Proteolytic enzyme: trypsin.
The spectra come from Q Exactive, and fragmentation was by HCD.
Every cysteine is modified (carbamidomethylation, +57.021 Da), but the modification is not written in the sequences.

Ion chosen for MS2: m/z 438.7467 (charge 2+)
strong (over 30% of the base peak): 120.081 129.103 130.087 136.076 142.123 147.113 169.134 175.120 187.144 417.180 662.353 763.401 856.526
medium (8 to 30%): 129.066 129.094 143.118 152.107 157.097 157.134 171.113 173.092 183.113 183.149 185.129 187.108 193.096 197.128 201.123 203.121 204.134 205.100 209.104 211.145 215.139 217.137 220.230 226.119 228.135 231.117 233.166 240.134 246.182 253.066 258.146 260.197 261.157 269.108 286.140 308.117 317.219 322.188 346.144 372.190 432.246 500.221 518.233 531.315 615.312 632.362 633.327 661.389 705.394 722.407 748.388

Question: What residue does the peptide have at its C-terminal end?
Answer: K (lysine).

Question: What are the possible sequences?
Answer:
1) ITMVDAVK, secure

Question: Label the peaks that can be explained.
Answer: 147.113 = y1, 246.182 = y2, 317.219 = y3, 432.246 = y4, 531.315 = y5, 662.353 = y6, 763.401 = y7, 215.139 = b2, 129.103 = y1-18, 130.087 = y1-17, 197.128 = b2-18, 187.144 = a2, 286.140 = int. VDA, 346.144 = int. MVD, 417.180 = int. MVDA

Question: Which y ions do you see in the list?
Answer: y1, y2, y3, y4, y5, y6 and y7.

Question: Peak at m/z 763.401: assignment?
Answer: The peak at m/z 763.401 comes from y7, that is, the last 7 residues (TMVDAVK), charge 1+.

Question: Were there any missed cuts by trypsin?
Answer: The peptide contains none.